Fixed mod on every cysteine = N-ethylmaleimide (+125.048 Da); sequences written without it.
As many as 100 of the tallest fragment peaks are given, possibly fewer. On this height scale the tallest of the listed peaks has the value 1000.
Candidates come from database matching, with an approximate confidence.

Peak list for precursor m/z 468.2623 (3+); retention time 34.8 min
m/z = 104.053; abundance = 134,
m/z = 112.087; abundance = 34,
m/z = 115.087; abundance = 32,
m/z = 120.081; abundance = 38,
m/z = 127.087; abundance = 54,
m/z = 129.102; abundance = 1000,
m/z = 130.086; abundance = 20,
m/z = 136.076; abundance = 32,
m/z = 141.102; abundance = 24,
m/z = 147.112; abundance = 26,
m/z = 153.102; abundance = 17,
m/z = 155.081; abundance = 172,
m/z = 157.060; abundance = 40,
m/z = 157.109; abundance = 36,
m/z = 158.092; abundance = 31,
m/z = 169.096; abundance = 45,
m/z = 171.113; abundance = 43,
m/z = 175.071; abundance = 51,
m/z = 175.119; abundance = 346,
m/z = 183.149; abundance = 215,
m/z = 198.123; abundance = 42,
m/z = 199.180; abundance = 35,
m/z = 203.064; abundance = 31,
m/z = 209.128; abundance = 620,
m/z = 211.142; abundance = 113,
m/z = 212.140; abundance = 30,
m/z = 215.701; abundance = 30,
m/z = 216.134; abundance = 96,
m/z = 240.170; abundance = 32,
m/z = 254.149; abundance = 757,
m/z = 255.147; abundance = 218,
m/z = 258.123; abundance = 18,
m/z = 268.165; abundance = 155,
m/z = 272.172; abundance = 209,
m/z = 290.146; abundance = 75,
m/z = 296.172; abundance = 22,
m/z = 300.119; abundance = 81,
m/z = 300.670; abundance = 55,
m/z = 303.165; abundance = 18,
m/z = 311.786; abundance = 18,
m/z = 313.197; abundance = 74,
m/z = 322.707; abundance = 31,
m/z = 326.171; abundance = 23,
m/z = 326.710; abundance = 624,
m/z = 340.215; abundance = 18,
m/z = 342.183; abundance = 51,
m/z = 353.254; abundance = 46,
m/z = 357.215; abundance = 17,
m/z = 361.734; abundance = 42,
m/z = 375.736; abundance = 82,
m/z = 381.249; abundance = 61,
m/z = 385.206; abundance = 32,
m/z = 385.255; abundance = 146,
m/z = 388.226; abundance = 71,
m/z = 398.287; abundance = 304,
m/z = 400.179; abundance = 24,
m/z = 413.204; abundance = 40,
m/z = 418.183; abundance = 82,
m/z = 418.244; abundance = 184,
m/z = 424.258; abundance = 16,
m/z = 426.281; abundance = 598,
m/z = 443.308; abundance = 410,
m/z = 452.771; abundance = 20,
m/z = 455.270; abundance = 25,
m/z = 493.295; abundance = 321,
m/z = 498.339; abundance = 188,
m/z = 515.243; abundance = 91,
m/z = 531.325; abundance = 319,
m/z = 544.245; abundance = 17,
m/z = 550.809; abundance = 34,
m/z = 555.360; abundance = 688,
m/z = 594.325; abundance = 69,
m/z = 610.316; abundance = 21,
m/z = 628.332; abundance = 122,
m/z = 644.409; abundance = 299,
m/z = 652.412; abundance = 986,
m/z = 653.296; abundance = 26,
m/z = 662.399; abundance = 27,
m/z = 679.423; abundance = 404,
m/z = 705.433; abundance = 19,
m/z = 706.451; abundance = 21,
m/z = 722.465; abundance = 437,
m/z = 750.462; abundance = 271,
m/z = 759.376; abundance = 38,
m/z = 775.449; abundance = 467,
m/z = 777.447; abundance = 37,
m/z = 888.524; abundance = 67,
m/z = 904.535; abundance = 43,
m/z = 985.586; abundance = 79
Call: SKSDPIMLLKDR (prob. 99%)
Modified residues: none
Chemical formula: C60H107N17O19S
Calculated monoisotopic mass: 1401.7650 Da
Precursor error: +0.1 ppm
Explained intensity: 25%
Bonds covered: 10 of 11
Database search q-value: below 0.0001
Precursor neutral mass: 1401.765 Da
Residues the ladder does not order: S1-K2
What each peak is:
104.05  immonium M
112.09  immonium R-NH3
157.11  y1-H2O+
158.09  y1-NH3+
175.12  y1+
198.12  b2-H2O+
216.13  b2+
258.12  b5++
290.15  y2+
300.12  SDP internal
303.17  b3+
322.71  y5++
326.17  DPI internal
342.18  PIM internal
357.22  LKD internal
388.23  y6++
400.18  b4-H2O+
413.20  SDPI internal
418.24  y3+
455.27  PIML internal
493.30  y8++
515.24  b5+
531.33  y4+
550.81  y9++
594.33  y10++
610.32  b6-H2O+
628.33  b6+
644.41  y5+
759.38  b7+
775.45  y6+
888.52  y7+
985.59  y8+

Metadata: The analysed material came from Rattus norvegicus. The sample: material: cardiac mitochondria; treatment: ex vivo ischemia-reperfusion; medium: hyperglycemic Krebs-Henseleit buffer. The peptides come from proteins digested with trypsin. Acquired on Q Exactive HF.